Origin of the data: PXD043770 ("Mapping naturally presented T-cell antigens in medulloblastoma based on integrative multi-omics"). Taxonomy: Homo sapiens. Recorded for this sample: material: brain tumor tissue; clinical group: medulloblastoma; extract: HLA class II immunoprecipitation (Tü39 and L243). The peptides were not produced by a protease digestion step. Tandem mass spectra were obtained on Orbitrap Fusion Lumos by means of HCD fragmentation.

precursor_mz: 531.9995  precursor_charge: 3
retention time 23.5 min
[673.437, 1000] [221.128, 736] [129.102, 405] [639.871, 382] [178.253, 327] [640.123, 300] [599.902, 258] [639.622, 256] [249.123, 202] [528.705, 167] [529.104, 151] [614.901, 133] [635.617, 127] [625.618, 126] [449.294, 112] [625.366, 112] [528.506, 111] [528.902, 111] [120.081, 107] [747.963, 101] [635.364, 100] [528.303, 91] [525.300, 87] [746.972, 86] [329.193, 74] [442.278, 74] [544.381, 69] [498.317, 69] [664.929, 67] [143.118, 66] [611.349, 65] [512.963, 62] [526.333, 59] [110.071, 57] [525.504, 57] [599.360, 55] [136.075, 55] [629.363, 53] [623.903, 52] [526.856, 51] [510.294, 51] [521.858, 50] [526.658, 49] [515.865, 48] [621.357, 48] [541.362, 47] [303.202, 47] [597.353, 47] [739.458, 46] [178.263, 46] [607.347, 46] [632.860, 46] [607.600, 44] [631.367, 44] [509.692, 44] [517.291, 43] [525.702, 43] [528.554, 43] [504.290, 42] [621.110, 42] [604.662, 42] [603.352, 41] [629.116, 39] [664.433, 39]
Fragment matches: {"y3": 303.202, "y5": 544.381, "y9++": 521.858, "y11++": 599.902, "y12++": 673.437, "y13++": 746.972, "y13+++": 498.317, "b2": 249.123, "y8-NH3++": 449.294, "y12-NH3++": 664.929, "b9-NH3++": 517.291, "a2": 221.128, "imm F": 120.081}
Possible identities:
* TFFGVKNKKKIGKV, 0.90
PTMs: none; Molecular formula: C76H128N20O17; Calculated monoisotopic mass: 1592.9766 Da; Precursor error: +0.0 ppm; Share of listed intensity explained: 37%; Cleavages seen: 6 of 13; Protein's organism: Homo sapiens; Measured neutral mass: 1592.977 Da